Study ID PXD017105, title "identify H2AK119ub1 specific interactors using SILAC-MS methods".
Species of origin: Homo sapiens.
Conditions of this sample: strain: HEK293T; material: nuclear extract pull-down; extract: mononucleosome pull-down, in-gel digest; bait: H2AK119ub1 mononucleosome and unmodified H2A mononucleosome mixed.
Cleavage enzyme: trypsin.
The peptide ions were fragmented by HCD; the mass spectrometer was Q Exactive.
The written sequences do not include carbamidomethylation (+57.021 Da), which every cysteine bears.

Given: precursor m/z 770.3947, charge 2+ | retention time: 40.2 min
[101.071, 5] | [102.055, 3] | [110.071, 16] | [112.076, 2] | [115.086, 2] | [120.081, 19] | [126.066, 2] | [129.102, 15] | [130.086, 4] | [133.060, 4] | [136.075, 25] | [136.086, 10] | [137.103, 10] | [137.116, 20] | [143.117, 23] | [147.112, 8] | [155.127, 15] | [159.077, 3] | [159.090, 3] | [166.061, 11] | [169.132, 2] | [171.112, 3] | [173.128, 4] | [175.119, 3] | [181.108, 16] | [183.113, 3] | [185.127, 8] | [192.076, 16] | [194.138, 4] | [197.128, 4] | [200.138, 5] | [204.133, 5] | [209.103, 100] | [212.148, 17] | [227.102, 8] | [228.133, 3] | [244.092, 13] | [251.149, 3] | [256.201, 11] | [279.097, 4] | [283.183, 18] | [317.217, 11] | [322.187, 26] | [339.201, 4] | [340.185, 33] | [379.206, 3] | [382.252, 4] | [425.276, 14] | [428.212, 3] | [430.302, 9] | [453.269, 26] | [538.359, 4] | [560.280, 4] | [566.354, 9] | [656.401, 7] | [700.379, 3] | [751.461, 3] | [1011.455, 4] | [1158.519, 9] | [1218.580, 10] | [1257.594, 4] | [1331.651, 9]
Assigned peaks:
ion	m/z
y1 +K(+8)	155.127
y2 +G	212.148
y3 +A	283.183
y4 +V	382.252
y7 +GNF	700.379
y12	1218.580
y13 +L	1331.651
b2 +AH	209.103
b3 +L	322.187
b4 +G	379.206
b10	1011.455
b11 +F	1158.519
b12 +V	1257.594
y1-H2O	137.116
y2-H2O	194.138
a2	181.108
LG-CO internal	143.117
LG internal	171.112
VAG internal	228.133
HL internal	251.149
imm(H)	110.071
imm(F)	120.081
Putative IDs:
- AHLGSCTLGNFVAGK(+8): confident
Elemental formula: C60[13C]6H106N18[15N]2O20S | Precursor mass error: -0.4 ppm | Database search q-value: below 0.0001